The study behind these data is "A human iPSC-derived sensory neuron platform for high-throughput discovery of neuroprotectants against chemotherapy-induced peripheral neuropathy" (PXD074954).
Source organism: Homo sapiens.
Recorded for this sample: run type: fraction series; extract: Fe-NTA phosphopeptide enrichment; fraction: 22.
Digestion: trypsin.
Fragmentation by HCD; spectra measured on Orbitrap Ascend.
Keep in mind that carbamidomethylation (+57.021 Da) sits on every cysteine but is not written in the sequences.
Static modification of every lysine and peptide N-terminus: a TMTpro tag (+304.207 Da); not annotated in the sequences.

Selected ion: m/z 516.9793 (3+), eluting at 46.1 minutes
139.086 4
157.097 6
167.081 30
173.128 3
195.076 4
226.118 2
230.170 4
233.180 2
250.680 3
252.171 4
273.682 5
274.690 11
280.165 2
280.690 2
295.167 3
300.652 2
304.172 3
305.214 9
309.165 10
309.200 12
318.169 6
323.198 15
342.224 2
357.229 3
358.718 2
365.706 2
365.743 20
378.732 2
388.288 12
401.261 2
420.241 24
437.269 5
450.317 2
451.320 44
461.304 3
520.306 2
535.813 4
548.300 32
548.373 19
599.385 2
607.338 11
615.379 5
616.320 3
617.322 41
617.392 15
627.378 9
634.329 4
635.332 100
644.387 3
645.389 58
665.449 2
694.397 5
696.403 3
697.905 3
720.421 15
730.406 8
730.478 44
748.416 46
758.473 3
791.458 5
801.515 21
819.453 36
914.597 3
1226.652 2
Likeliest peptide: DQSLALS[-18.0106]PK
ID confidence: 0.90
Monoisotopic mass: 1547.9168 Da
Error: -0.5 ppm
Bond coverage: 8 of 8
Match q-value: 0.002
Neutral mass: 1547.916 Da
Matched peaks: {"y1": 451.32, "y2": 548.37, "y2 2+": 274.69, "y3": 617.39, "y3 2+": 309.20, "y4": 730.48, "y4 2+": 365.74, "y5": 801.52, "y5 2+": 401.26, "y6": 914.60, "b1": 420.24, "b2": 548.30, "b3": 635.33, "b4": 748.42, "b5": 819.45, "y3-H2O": 599.39, "y4-NH3 2+": 357.23, "b3-H2O": 617.32, "b4-H2O": 730.41, "a2": 520.31, "a3": 607.34, "a4": 720.42, "a5": 791.46, "int. S[-18.0106]P-CO": 139.09, "int. S[-18.0106]P": 167.08, "int. LS[-18.0106]P": 280.17, "whole tag": 305.21}